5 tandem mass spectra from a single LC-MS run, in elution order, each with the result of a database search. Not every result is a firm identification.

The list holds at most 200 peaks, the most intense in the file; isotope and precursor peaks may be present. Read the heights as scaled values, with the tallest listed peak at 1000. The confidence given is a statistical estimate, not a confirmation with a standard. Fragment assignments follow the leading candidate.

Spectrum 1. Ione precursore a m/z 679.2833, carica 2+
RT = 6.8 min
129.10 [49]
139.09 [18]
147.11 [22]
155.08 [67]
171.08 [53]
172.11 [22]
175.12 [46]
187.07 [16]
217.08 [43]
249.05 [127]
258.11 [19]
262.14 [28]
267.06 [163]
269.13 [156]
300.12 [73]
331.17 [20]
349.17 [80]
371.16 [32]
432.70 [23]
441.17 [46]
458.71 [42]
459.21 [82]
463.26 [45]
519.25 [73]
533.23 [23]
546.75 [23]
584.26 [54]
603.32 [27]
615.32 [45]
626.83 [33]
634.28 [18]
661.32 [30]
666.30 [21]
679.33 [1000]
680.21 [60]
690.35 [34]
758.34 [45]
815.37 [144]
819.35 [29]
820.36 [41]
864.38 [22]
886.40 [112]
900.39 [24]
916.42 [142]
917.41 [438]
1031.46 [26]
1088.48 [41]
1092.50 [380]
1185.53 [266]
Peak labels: [(917.41, "y8"), (1185.53, "y11"), (269.13, "int(PGN)"), (459.21, "y8 2+"), (519.25, "y4"), (584.26, "y11-H2O 2+"), (441.17, "b5"), (175.12, "y1"), (1088.48, "y10"), (820.36, "y7"), (1031.46, "y9"), (900.39, "y8-NH3"), (634.28, "y5")]
Likeliest peptide: GDPGNPGQ[Deamidated]DSQER
Conf.: 90%
Could also be: none
Chemical formula: C52H80N18O25
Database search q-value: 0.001
Protein's organism: Homo sapiens

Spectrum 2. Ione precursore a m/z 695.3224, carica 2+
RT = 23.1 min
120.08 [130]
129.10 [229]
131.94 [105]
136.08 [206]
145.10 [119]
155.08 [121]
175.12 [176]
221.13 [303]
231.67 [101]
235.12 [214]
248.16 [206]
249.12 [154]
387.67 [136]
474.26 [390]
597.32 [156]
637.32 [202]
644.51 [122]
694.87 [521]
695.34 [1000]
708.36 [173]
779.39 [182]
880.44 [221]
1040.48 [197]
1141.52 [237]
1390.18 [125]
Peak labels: [(474.26, "y4"), (221.13, "a2"), (1141.52, "y10"), (129.10, "y1-H2O"), (880.44, "y8"), (136.08, "immonium Y"), (637.32, "y5"), (1040.48, "y9"), (779.39, "y7"), (708.36, "y6"), (249.12, "b2"), (120.08, "immonium F")]
Likeliest peptide: TFTC[Carbamidomethyl]TAAYPE[Methyl]SK
Conf.: 50%
Could also be: TFTC[Carbamidomethyl]TAAYPESK[Methyl] (confidence 25%)

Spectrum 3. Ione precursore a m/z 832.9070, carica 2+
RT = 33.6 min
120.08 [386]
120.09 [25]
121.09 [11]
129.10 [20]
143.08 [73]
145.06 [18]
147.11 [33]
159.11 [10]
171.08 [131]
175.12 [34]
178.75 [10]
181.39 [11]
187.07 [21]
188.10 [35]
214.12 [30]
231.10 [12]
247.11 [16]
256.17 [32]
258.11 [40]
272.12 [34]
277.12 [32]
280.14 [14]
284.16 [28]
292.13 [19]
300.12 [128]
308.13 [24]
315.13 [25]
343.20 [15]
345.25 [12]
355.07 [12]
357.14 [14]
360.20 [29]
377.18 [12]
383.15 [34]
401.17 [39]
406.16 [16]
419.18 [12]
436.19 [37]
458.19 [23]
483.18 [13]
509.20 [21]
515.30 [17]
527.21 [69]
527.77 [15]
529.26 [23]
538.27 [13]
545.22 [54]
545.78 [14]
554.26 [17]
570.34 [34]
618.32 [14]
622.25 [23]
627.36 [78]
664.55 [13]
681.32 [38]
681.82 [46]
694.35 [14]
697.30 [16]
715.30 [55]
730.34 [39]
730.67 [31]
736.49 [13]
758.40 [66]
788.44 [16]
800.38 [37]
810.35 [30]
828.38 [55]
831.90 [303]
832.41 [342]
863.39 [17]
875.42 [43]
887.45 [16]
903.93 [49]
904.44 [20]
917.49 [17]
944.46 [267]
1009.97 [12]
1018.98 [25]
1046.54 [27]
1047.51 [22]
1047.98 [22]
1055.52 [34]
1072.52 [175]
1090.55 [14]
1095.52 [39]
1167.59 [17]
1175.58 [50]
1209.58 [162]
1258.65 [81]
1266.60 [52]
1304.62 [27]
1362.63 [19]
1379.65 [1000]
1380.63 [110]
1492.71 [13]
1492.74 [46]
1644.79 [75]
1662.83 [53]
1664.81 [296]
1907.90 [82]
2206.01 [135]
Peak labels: [(120.08, "immonium F"), (1664.81, "precursor"), (143.08, "b2"), (1175.58, "y10"), (147.11, "y1"), (214.12, "b3"), (1046.54, "y9"), (1304.62, "y11"), (129.10, "y1-H2O"), (917.49, "y8"), (345.25, "y3"), (121.09, "immonium F iso1")]
Likeliest peptide: AAAFEEQ[Deamidated]ENETVVVK
Conf.: 80%
Could also be: none

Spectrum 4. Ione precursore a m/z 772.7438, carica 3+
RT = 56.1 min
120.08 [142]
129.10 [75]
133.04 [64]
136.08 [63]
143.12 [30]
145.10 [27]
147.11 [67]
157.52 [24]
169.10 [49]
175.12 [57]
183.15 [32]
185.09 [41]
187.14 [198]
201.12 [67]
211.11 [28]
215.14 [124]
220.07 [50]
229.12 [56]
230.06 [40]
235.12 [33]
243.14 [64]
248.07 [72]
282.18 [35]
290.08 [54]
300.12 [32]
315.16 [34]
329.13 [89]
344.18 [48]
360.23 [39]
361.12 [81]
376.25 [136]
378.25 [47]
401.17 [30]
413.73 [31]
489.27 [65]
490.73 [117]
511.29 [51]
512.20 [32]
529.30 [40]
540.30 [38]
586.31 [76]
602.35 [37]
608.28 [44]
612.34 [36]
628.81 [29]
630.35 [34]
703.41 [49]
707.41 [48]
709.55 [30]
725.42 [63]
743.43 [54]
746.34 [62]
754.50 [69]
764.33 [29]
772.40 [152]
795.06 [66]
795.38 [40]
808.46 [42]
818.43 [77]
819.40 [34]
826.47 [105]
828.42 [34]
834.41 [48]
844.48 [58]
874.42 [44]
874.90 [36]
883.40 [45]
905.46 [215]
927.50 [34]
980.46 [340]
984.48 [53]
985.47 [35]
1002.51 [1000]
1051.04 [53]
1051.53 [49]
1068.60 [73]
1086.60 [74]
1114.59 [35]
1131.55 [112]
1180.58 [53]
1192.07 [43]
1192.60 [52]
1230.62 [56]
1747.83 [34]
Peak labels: [(1002.51, "y9"), (905.46, "y8"), (187.14, "a2"), (215.14, "b2"), (1131.55, "y10"), (826.47, "b8-H2O"), (818.43, "y7"), (129.10, "y1-H2O"), (1086.60, "b10"), (1068.60, "b10-H2O"), (147.11, "y1"), (201.12, "int(EV-CO)"), (489.27, "y4"), (243.14, "int(LE)"), (725.42, "b7-H2O"), (844.48, "b8"), (229.12, "int(EV)"), (1230.62, "y11"), (743.43, "b7"), (511.29, "b5-H2O"), (344.18, "int(TLE)"), (185.09, "int(PS)"), (529.30, "b5"), (360.23, "y3"), (602.35, "y5"), (612.34, "b6-H2O"), (315.16, "int(TGK[Formyl])"), (630.35, "b6"), (300.12, "int(PSD)"), (413.73, "b8-H2O 2+"), (401.17, "int(PSDT)"), (211.11, "int(EV-H2O)")]
Likeliest peptide: TLTGK[Formyl]TITLEVEPSDTIENVK
Conf.: 60%
Could also be: [Formyl]-TLTGKTITLEVEPSDTIENVK (confidence 15%); TLT[Formyl]GKTITLEVEPSDTIENVK (confidence 15%)

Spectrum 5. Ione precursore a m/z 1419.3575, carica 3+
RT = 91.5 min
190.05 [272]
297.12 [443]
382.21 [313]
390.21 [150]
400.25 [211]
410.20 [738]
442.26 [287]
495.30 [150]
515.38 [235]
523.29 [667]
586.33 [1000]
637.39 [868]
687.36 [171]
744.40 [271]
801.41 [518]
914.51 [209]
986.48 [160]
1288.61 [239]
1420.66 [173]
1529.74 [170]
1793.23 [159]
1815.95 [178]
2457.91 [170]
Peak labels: [(586.33, "y5"), (410.20, "b4"), (523.29, "b5"), (801.41, "y8"), (297.12, "b3"), (382.21, "a4"), (744.40, "y7"), (914.51, "y9"), (986.48, "b8"), (495.30, "a5"), (390.21, "y3")]
Likeliest peptide: Q[Ammonia-loss]GQIIYNWQGAQSTQDEVAASAILTAQLDEELGGTPVQSR
Conf.: 15%
Could also be: QGQ[Ammonia-loss]IIYNWQGAQSTQDEVAASAILTAQLDEELGGTPVQSR (confidence 15%)

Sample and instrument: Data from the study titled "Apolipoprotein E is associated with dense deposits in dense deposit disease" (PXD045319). This sample is of Homo sapiens origin. Conditions of this sample: material: laser-microdissected glomeruli (FFPE kidney biopsy). The peptides result from digestion with trypsin.